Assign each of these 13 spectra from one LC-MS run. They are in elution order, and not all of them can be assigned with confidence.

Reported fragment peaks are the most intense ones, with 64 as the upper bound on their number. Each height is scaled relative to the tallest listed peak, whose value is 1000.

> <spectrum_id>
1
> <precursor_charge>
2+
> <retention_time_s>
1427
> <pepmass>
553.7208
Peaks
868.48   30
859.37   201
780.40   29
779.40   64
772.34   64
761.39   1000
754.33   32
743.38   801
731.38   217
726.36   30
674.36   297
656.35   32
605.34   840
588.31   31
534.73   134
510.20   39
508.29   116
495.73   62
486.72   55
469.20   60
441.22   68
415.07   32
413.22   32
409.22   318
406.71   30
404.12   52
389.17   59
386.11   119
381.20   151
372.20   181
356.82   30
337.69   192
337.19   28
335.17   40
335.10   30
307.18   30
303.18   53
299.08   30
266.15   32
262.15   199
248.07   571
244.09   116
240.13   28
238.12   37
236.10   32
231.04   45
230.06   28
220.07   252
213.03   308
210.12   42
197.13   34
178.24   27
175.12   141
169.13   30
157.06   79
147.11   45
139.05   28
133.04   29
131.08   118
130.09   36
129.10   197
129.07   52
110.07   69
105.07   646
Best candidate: SC[Carbamidomethyl]SS[Phospho]PVFSR - very high
Cleavages seen: 8 of 8
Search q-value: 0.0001
Taxon: Mus musculus
Peak labels: 175.12 is y1; 262.15 is y2; 409.22 is y3; 508.29 is y4; 605.34 is y5; 303.18 is y5++; 772.34 is y6; 859.37 is y7; 510.20 is y8++; 248.07 is b2; 335.10 is b3; 588.31 is y5-NH3; 674.36 is y6-H3PO4; 754.33 is y6-H2O; 337.69 is y6-H3PO4++; 761.39 is y7-H3PO4; 381.20 is y7-H3PO4++; 230.06 is b2-H2O; 404.12 is b4-H3PO4; 220.07 is a2; 169.13 is PV-CO internal; 197.13 is PV internal; 415.07 is C[Carbamidomethyl]SS[Phospho] internal; 133.04 is immonium C(cam)

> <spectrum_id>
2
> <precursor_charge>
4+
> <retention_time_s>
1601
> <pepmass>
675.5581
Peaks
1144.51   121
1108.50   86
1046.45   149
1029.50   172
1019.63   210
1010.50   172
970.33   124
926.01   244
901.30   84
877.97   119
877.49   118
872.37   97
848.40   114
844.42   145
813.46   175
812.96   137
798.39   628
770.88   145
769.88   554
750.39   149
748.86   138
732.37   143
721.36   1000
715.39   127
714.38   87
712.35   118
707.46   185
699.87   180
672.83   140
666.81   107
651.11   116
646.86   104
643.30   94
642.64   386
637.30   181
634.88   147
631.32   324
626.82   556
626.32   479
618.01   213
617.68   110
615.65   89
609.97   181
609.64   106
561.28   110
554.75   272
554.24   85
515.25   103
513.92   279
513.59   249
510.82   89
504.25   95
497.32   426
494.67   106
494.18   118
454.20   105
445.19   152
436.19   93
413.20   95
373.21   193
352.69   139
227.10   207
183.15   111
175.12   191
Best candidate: QLS[Phospho]HDQESVGPPSLDGQHSSKTER - moderate; else QLSHDQES[Phospho]VGPPSLDGQHSSKTER - very low
The doubt is over which residue is modified.
Taxon: Mus musculus
Peak labels (first sequence): 175.12 is y1; 844.42 is y7; 1029.50 is y9; 515.25 is y9++; 1144.51 is y10; 672.83 is y12++; 721.36 is y13++; 769.88 is y14++; 513.59 is y14+++; 798.39 is y15++; 712.35 is y13-H2O++; 901.30 is b7-NH3; 454.20 is b8-H3PO4++; 494.18 is b8-H2O++; 494.67 is b8-NH3++; 413.20 is PSLD internal; 513.92 is y14+++ iso1

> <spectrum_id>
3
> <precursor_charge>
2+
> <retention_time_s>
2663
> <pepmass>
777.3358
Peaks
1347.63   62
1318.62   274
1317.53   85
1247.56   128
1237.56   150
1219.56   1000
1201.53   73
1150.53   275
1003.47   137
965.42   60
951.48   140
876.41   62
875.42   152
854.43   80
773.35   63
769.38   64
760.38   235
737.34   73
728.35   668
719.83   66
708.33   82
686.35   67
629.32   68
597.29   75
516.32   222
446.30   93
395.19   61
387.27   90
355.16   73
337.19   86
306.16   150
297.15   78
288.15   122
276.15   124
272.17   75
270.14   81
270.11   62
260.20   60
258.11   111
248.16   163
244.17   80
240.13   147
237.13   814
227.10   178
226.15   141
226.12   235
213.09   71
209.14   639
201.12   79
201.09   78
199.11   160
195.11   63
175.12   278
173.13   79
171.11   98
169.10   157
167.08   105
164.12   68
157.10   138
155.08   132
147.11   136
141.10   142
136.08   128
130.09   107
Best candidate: HVS[Phospho]FQDEDEIVR - very high
Cleavages seen: 8 of 11
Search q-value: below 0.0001
Taxon: Mus musculus
Peak labels: 175.12 is y1; 387.27 is y3; 516.32 is y4; 760.38 is y6; 875.42 is y7; 1003.47 is y8; 1150.53 is y9; 1317.53 is y10; 237.13 is b2; 1219.56 is y10-H3PO4; 1318.62 is y11-H3PO4; 306.16 is b3-H3PO4; 209.14 is a2; 728.35 is precursor-H3PO4++

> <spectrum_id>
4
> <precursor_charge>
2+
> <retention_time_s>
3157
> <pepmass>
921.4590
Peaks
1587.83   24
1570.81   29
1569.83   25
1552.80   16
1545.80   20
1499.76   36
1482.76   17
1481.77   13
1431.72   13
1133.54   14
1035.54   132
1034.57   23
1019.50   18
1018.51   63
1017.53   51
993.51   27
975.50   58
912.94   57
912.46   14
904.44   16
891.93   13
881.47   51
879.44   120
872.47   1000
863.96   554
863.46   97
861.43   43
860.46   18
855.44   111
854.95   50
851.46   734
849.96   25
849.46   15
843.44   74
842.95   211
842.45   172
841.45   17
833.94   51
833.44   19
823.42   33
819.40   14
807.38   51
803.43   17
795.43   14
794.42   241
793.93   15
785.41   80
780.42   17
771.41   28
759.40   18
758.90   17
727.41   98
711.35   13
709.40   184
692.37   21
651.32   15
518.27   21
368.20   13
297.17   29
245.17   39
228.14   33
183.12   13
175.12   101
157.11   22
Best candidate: RAS[Phospho]ALIDRPAPYFER - very high
Cleavages seen: 5 of 14
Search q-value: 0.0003
Peak labels: 175.12 is y1; 711.35 is y5; 879.44 is y7; 1035.54 is y8; 518.27 is y8++; 228.14 is b2; 807.38 is b7; 157.11 is y1-H2O; 861.43 is y7-H2O; 1017.53 is y8-H2O; 1018.51 is y8-NH3; 1133.54 is y9-NH3; 758.90 is y13-H3PO4++; 1587.83 is y14-H3PO4; 794.42 is y14-H3PO4++; 297.17 is b3-H3PO4; 368.20 is b4-H3PO4; 709.40 is b7-H3PO4; 1569.83 is b14-H3PO4; 785.41 is b14-H3PO4++; 872.47 is precursor-H3PO4++; 912.46 is precursor-H2O++; 912.94 is precursor-NH3++; 759.40 is y13-H3PO4++ iso1

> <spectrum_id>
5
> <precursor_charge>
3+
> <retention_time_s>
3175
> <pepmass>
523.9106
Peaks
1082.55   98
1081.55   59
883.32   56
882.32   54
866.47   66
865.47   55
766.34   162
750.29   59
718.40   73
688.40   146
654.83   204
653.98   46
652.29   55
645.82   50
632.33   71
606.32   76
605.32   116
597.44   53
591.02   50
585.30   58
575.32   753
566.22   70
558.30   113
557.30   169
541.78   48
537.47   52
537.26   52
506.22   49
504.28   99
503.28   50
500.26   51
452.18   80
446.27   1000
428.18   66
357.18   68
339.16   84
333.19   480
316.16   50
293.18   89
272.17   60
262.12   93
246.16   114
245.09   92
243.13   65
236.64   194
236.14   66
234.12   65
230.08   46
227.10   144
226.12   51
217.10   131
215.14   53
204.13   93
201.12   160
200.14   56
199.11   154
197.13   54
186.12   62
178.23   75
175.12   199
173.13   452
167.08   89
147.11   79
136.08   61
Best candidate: SLSS[Phospho]PTDNLELSAR - moderate; else SLS[Phospho]SPTDNLELSAR - very low; else SLSSPT[Phospho]DNLELSAR - very low
The doubt is over which residue is modified.
Taxon: Mus musculus
Peak labels (first sequence): 175.12 is y1; 246.16 is y2; 333.19 is y3; 446.27 is y4; 575.32 is y5; 688.40 is y6; 201.12 is b2; 882.32 is b8; 316.16 is y3-NH3; 557.30 is y5-H2O; 357.18 is b4-H3PO4; 173.13 is a2; 199.11 is PT internal; 215.14 is LE-CO internal; 230.08 is DN internal; 243.13 is LE internal; 428.18 is PTDN internal; 883.32 is b8 iso1

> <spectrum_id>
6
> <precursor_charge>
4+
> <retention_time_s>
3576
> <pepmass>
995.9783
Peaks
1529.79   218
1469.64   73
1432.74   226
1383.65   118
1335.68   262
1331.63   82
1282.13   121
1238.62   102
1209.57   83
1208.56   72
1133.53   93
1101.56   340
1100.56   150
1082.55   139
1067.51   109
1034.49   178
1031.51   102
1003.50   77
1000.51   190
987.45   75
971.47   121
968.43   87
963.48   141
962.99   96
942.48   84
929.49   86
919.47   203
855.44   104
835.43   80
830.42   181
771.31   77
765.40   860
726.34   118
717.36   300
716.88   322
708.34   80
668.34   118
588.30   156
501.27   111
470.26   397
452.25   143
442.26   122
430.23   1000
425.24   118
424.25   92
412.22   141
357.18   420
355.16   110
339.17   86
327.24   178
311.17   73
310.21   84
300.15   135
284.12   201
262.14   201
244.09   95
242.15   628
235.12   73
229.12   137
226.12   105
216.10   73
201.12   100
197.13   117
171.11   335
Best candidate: IGALDLTNSSSSSSPTTTTHSPAAS[Phospho]PPPHTAVLESAPADK - high
Cleavages seen: 13 of 39
Taxon: Mus musculus
Peak labels: 262.14 is y2; 430.23 is y4; 501.27 is y5; 588.30 is y6; 830.42 is y8; 929.49 is y9; 1238.62 is y12; 1335.68 is y13; 668.34 is y13++; 1432.74 is y14; 716.88 is y14++; 1529.79 is y15; 765.40 is y15++; 171.11 is b2; 242.15 is b3; 470.26 is b5; 412.22 is y4-H2O; 835.43 is y17-H3PO4++; 919.47 is y19-H3PO4++; 962.99 is y20-H3PO4++; 1031.51 is y21-H3PO4++; 1282.13 is y26-H3PO4++; 452.25 is b5-H2O; 442.26 is a5; 971.47 is precursor-H3PO4++++; 201.12 is LD-CO internal; 216.10 is TN internal; 229.12 is LD internal; 235.12 is PH internal; 284.12 is PAD internal; 300.15 is ALD internal; 355.16 is APAD internal; 357.18 is GALD internal

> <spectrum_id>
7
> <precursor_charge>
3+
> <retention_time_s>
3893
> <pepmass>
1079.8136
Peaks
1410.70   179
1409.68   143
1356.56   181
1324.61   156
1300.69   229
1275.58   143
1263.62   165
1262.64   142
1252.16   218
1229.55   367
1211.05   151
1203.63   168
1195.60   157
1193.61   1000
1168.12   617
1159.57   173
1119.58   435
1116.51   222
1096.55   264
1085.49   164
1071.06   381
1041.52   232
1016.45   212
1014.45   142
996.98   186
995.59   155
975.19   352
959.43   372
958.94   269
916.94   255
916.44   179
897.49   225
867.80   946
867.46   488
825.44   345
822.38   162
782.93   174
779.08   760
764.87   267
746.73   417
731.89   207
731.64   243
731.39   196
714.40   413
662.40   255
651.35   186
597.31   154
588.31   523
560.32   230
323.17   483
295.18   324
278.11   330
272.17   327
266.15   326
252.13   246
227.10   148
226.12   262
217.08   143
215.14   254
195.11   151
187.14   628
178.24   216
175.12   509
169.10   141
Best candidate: TLYNVEEEDNTPSTHFS[Phospho]PPSSPSMVVHR - high
Cleavages seen: 5 of 27
Taxon: Mus musculus
Peak labels: 175.12 is y1; 825.44 is y7; 1096.55 is y10; 1193.61 is y11; 597.31 is y11++; 215.14 is b2; 916.44 is y17-H3PO4++; 1324.61 is y24-H3PO4++; 187.14 is a2; 916.94 is y17-H3PO4++ iso1

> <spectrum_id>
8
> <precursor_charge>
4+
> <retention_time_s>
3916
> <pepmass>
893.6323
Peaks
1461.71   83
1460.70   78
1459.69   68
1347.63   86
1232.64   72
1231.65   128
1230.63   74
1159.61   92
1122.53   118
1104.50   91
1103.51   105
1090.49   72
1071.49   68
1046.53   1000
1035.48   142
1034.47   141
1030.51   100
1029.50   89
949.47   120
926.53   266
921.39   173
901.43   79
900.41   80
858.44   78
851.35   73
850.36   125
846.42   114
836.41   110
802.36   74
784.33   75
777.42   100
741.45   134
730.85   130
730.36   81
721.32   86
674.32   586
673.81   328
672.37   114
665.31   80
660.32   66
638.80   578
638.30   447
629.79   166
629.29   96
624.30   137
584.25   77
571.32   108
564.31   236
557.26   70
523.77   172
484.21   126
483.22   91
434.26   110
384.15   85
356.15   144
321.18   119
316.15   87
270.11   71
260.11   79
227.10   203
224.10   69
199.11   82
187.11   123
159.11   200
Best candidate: KIALESVGQPEEQMESGNC[Carbamidomethyl]S[Phospho]GGDDDWTHLSSK - very low; else KIALESVGQPEEQMES[Phospho]GNC[Carbamidomethyl]SGGDDDWTHLSSK - very low
The doubt is over which residue is modified.
Peak labels (first sequence): 321.18 is y3; 434.26 is y4; 571.32 is y5; 672.37 is y6; 858.44 is y7; 741.45 is b7; 926.53 is b9

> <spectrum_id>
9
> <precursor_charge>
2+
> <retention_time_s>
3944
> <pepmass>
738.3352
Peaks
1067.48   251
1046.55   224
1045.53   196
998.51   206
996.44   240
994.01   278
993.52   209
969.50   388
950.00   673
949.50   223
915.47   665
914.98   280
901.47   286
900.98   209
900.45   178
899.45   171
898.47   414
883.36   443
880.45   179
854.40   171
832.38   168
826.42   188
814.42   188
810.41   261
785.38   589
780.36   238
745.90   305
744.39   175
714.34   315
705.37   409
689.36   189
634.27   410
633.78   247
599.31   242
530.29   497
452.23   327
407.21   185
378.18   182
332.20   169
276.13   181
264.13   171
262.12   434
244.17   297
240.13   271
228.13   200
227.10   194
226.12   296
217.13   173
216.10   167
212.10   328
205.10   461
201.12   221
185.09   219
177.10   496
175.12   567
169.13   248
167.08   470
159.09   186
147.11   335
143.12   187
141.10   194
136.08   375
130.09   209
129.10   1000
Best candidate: GFGFAIADS[Phospho]PTGQK - very high
Cleavages seen: 8 of 13
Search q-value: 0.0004
Taxon: Mus musculus
Peak labels: 147.11 is y1; 332.20 is y3; 530.29 is y5; 883.36 is y8; 996.44 is y9; 1067.48 is y10; 205.10 is b2; 262.12 is b3; 129.10 is y1-H2O; 130.09 is y1-NH3; 599.31 is y6-H3PO4; 714.34 is y7-H3PO4; 785.38 is y8-H3PO4; 898.47 is y9-H3PO4; 969.50 is y10-H3PO4; 177.10 is a2; 689.36 is precursor-H3PO4++; 276.13 is GFA internal

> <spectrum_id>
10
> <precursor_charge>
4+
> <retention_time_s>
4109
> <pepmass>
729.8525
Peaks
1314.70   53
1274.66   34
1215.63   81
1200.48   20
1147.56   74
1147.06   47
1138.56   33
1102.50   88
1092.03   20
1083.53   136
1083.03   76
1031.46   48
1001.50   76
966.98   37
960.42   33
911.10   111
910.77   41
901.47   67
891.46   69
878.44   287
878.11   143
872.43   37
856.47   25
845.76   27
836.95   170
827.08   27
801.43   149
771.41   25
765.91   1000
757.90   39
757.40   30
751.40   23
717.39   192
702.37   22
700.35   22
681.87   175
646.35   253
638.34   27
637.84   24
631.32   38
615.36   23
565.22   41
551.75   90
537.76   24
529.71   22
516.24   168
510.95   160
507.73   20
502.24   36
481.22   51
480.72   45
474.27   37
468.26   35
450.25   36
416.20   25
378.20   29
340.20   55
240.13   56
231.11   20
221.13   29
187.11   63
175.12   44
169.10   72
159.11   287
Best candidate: SVPGGKQYS[Phospho]MEAAPAAPFRPSQGFLSR - very high
Cleavages seen: 11 of 26
Taxon: Mus musculus
Peak labels: 175.12 is y1; 891.46 is y8; 646.35 is y11++; 681.87 is y12++; 717.39 is y13++; 765.91 is y14++; 510.95 is y14+++; 801.43 is y15++; 836.95 is y16++; 901.47 is y17++; 966.98 is y18++; 910.77 is y25+++; 187.11 is b2; 1274.66 is y11-NH3; 637.84 is y11-NH3++; 757.40 is y14-NH3++; 1001.50 is y19-H3PO4++; 1083.03 is y20-H3PO4++; 1147.06 is y21-H3PO4++; 169.10 is b2-H2O; 159.11 is a2; 240.13 is AAP internal; 340.20 is PGGK internal; 468.26 is PGGKQ internal; 631.32 is PGGKQY internal; 638.34 is y11-NH3++ iso1; 757.90 is y14-NH3++ iso1; 911.10 is y25+++ iso1; 1083.53 is y20-H3PO4++ iso1; 1147.56 is y21-H3PO4++ iso1

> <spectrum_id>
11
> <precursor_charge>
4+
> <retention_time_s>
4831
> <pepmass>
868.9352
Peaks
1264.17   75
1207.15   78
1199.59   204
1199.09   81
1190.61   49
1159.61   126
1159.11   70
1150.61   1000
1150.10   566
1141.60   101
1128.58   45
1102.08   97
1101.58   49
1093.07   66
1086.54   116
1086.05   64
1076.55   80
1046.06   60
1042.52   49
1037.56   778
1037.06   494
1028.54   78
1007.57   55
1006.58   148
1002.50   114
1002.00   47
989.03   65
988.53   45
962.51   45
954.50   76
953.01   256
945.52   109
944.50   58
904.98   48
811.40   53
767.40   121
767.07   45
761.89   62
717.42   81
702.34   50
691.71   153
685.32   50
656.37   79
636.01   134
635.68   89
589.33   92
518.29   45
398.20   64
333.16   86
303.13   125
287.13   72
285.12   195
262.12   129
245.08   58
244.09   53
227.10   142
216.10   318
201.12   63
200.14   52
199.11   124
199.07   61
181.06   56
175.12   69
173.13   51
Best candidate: SQSLTNAFNLPEPAPPRPSLS[Phospho]QDEVKAETIR - low; else SQSLTNAFNLPEPAPPRPS[Phospho]LSQDEVKAETIR - low
The doubt is over which residue is modified.
Taxon: Mus musculus
Peak labels (first sequence): 175.12 is y1; 518.29 is y4; 589.33 is y5; 717.42 is y6; 945.52 is y8; 1002.00 is y17++; 1086.05 is y19++; 1199.09 is y21++; 1086.54 is y29+++; 216.10 is b2; 303.13 is b3; 702.34 is b7; 1076.55 is b10; 953.01 is y17-H3PO4++; 988.53 is y18-H3PO4++; 1037.06 is y19-H3PO4++; 1101.58 is y20-H3PO4++; 1150.10 is y21-H3PO4++; 199.07 is b2-NH3; 285.12 is b3-H2O; 398.20 is b4-H2O; 685.32 is b7-NH3; 287.13 is TNA internal; 333.16 is NAF internal; 989.03 is y18-H3PO4++ iso1; 1037.56 is y19-H3PO4++ iso1; 1102.08 is y20-H3PO4++ iso1; 1150.61 is y21-H3PO4++ iso1; 1199.59 is y21++ iso1

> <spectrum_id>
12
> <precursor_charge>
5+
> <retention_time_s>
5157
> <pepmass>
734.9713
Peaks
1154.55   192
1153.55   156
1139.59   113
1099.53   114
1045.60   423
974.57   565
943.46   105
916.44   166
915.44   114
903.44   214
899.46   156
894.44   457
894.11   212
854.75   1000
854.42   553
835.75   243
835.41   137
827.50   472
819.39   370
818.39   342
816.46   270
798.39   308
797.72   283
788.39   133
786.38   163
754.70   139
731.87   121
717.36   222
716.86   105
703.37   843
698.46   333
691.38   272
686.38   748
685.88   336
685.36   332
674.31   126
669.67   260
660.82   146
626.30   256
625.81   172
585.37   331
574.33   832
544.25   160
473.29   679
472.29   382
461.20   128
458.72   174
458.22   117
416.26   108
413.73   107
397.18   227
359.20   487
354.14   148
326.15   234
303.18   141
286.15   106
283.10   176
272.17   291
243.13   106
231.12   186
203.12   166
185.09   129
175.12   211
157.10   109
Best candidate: VMLTNIQNRS[Phospho]PKPGPAPHDQELGFFLETGLQR - moderate; else VMLT[Phospho]NIQNRSPKPGPAPHDQELGFFLETGLQR - very low
The doubt is over which residue is modified.
Taxon: Mus musculus
Peak labels (first sequence): 175.12 is y1; 303.18 is y2; 416.26 is y3; 473.29 is y4; 574.33 is y5; 703.37 is y6; 816.46 is y7; 231.12 is b2; 731.87 is b12++; 754.70 is b20+++; 797.72 is b21+++; 835.41 is b22+++; 854.42 is b23+++; 903.44 is b24+++; 286.15 is y2-NH3; 685.36 is y6-H2O; 1139.59 is b10-H3PO4; 203.12 is a2; 835.75 is b22+++ iso1; 854.75 is b23+++ iso1

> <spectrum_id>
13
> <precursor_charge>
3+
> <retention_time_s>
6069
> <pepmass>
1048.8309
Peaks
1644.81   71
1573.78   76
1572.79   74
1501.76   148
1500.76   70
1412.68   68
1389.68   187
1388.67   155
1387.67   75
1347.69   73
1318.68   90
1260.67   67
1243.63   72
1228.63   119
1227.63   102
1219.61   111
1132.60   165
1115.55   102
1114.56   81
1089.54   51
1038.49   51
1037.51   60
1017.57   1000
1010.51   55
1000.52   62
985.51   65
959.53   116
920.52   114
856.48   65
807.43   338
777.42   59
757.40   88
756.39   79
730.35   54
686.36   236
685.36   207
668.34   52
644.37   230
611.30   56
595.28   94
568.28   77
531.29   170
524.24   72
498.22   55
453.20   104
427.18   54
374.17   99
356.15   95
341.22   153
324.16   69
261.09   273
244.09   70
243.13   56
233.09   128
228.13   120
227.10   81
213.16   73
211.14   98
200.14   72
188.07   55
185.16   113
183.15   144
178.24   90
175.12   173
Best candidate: MELENILGHLS[Phospho]VLS[Phospho]TSQDPLYINIER - moderate; else MELENILGHLS[Phospho]VLST[Phospho]SQDPLYINIER - very low
The doubt is over which residue is modified.
Taxon: Mus musculus
Peak labels (first sequence): 175.12 is y1; 531.29 is y4; 644.37 is y5; 807.43 is y6; 920.52 is y7; 1017.57 is y8; 1132.60 is y9; 1260.67 is y10; 1347.69 is y11; 261.09 is b2; 374.17 is b3; 730.35 is b6; 1037.51 is b9; 1243.63 is y10-NH3; 1219.61 is b11-H3PO4; 1318.68 is b12-H3PO4; 233.09 is a2; 183.15 is PL-CO internal; 185.16 is VL-CO internal; 200.14 is NI-CO internal; 211.14 is PL internal; 213.16 is VL internal; 228.13 is NI internal; 243.13 is EL internal; 244.09 is EN internal; 341.22 is NIL internal

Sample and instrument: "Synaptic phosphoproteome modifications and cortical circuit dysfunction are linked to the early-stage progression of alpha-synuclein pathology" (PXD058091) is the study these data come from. The sample is from Mus musculus. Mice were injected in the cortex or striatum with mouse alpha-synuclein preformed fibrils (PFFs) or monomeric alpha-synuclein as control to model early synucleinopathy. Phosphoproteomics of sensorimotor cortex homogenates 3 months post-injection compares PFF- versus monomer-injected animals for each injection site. Protease: trypsin. MS instrument: Orbitrap Fusion Lumos | fragmentation: HCD.